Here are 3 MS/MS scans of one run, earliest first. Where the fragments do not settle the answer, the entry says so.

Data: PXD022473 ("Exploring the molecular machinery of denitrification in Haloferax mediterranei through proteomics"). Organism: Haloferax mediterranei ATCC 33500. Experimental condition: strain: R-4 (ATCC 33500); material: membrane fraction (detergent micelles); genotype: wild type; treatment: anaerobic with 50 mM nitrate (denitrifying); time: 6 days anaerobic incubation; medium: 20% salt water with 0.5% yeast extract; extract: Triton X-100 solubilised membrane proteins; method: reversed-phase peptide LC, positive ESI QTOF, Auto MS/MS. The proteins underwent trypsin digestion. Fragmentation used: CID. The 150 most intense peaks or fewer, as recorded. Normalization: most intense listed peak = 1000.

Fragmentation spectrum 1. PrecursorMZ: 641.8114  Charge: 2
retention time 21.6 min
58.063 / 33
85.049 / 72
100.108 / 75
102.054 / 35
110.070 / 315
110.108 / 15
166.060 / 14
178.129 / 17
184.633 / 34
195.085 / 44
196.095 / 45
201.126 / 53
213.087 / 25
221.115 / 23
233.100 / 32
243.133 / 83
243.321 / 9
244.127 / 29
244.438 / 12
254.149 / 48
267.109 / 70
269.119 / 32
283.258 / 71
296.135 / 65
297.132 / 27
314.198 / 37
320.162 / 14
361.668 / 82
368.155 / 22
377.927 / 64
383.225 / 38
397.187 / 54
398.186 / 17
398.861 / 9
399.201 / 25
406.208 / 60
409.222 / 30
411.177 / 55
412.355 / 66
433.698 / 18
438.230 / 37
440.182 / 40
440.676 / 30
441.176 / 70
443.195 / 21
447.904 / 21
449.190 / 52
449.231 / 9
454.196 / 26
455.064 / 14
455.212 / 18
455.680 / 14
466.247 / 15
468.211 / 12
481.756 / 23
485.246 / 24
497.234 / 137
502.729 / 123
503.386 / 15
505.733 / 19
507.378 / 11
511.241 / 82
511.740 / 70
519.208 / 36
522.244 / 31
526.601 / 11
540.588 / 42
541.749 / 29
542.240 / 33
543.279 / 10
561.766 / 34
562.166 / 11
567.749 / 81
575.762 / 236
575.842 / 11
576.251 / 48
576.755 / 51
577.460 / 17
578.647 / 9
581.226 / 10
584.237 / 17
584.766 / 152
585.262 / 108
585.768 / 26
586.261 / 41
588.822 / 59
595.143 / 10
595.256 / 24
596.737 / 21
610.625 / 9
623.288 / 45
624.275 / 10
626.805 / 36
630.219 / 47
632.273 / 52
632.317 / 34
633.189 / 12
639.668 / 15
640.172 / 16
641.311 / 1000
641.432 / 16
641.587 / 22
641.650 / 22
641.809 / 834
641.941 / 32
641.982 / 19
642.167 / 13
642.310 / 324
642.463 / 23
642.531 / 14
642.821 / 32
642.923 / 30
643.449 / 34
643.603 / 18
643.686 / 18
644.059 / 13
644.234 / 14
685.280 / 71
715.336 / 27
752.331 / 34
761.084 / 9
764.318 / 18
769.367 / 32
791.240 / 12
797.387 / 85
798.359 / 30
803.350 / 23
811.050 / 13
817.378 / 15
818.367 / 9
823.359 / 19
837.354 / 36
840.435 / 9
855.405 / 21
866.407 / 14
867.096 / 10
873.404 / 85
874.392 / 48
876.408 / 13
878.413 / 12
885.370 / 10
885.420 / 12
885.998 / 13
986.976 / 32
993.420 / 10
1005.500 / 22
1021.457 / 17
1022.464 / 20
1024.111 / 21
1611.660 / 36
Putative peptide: ISAHGTTESHEL via the M+1 peak (confidence 0.99)
Residues the ladder does not order: T7-E8, S9-H10
Fragment assignments: 485.246 (y4) | 715.336 (y6) | 873.404 (y8) | 505.733 (y9 2+) | 584.766 (y11 2+) | 201.126 (b2) | 409.222 (b4) | 466.247 (b5) | 797.387 (b8) | 399.201 (b8 2+) | 1021.457 (b10) | 511.241 (b10 2+) | 575.762 (b11 2+) | 243.133 (y2-H2O) | 798.359 (y7-H2O) | 855.405 (y8-H2O) | 254.149 (b3-H2O) | 866.407 (b9-H2O) | 433.698 (b9-H2O 2+) | 632.317 (p-H2O 2+) | 641.311 (p 2+) | 296.135 (int. SAH) | 397.187 (int. HGTT) | 110.070 (immonium H) | 398.186 (int. HGTT M+1) | 511.740 (b10 2+ M+1) | 585.262 (y11 2+ M+1) | 585.768 (y11 2+ M+2) | 1022.464 (b10 M+1)

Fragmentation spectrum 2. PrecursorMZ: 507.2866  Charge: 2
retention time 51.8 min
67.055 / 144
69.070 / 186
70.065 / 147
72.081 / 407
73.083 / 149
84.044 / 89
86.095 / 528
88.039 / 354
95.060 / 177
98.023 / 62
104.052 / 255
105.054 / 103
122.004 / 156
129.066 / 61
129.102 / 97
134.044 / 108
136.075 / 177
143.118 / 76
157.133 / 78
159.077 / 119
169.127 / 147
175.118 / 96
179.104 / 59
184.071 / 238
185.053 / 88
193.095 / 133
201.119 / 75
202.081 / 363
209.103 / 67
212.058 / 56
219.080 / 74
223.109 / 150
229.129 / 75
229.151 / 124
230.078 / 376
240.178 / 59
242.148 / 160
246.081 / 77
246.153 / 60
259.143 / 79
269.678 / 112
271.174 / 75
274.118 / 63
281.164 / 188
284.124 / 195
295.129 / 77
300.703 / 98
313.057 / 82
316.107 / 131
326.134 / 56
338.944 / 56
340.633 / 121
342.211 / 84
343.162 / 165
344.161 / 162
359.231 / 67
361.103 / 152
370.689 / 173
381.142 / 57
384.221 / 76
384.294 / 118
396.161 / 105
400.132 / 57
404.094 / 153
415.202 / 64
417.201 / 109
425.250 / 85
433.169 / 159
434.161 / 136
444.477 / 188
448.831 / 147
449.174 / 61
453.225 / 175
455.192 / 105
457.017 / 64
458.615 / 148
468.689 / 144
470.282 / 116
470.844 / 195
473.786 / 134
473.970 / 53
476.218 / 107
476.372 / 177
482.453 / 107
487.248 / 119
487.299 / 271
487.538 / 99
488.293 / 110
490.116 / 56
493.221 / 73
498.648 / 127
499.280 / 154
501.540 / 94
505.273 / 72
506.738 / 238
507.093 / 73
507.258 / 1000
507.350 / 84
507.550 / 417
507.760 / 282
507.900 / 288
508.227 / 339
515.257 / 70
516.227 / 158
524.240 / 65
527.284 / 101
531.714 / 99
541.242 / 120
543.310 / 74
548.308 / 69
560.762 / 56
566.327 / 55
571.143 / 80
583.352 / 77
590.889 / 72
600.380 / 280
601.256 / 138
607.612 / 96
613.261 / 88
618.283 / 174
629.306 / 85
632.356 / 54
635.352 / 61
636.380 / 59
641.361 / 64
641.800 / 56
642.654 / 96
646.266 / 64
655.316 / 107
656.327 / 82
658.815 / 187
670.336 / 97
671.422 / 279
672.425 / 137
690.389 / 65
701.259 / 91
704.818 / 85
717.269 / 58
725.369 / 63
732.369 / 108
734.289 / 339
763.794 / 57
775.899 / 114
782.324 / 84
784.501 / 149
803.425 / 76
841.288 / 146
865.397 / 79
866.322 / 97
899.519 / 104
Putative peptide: NDLALQIAR (confidence 0.90)
Residues the ladder does not order: Q6-I7
Fragment assignments: 175.118 (y1) | 246.153 (y2) | 487.299 (y4) | 600.380 (y5) | 671.422 (y6) | 784.501 (y7) | 899.519 (y8) | 230.078 (b2) | 343.162 (b3) | 527.284 (b5) | 229.129 (y2-NH3) | 342.211 (y3-NH3) | 583.352 (y5-NH3) | 326.134 (b3-NH3) | 202.081 (a2) | 84.044 (immonium Q-NH3) | 86.095 (immonium L/I) | 88.039 (immonium D) | 672.425 (y6 M+1)

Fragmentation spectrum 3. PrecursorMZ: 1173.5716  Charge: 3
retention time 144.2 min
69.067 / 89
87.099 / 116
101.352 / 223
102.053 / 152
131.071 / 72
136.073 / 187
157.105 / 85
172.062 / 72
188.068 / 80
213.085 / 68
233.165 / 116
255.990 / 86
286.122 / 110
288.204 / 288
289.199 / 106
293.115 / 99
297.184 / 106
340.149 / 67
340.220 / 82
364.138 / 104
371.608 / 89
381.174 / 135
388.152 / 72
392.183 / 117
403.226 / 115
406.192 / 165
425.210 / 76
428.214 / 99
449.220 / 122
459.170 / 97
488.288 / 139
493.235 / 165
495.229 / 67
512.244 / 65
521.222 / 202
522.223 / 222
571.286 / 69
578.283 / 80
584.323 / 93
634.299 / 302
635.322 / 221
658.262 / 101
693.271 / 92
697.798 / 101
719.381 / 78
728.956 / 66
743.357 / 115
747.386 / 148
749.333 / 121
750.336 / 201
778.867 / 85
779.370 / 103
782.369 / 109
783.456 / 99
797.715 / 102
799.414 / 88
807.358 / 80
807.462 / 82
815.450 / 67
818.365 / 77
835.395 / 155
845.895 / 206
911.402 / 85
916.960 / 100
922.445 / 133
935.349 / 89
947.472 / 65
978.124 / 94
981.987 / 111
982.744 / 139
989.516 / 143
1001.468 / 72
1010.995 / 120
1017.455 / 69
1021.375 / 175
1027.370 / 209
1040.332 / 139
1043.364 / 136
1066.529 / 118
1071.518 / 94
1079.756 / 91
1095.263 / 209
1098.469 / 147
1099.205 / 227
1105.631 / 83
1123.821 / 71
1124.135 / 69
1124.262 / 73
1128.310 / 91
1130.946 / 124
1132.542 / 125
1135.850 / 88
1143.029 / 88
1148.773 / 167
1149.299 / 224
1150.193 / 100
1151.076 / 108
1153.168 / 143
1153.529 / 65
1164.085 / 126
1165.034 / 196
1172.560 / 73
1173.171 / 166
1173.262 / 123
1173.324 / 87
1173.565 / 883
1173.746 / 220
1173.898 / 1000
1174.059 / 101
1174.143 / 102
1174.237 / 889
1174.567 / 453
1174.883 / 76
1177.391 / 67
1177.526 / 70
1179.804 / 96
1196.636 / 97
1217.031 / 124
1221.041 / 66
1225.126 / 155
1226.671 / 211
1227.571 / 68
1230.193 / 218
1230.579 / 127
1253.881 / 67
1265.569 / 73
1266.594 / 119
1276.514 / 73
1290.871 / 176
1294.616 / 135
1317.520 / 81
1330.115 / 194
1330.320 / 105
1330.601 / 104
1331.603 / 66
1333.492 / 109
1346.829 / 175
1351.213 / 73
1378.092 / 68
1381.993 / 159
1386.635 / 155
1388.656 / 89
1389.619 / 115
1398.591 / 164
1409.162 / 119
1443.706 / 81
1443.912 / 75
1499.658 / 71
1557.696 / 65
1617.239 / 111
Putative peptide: LDYEILLEADPDVLLVLGPM(ox)TDYFNIDDIR with a sodium ion in place of a proton (+21.982 Da); the site is not settled (confidence 0.25)
Fragment assignments: 288.204 (y2) | 403.226 (y3) | 1066.529 (y18 2+) | 1330.115 (y23 2+) | 1386.635 (y24 2+) | 392.183 (b3) | 521.222 (b4) | 634.299 (b5) | 747.386 (b6) | 989.516 (b8) | 157.105 (y1-H2O) | 522.223 (y4-H2O) | 635.322 (y5-H2O) | 750.336 (y6-NH3) | 1276.514 (y10-NH3) | 1164.085 (y20-NH3 2+) | 1173.565 (p 3+) | 102.053 (immonium E) | 136.073 (immonium Y) | 1173.898 (p 3+ M+1) | 1174.237 (p 3+ M+2) | 1174.567 (p 3+ M+3)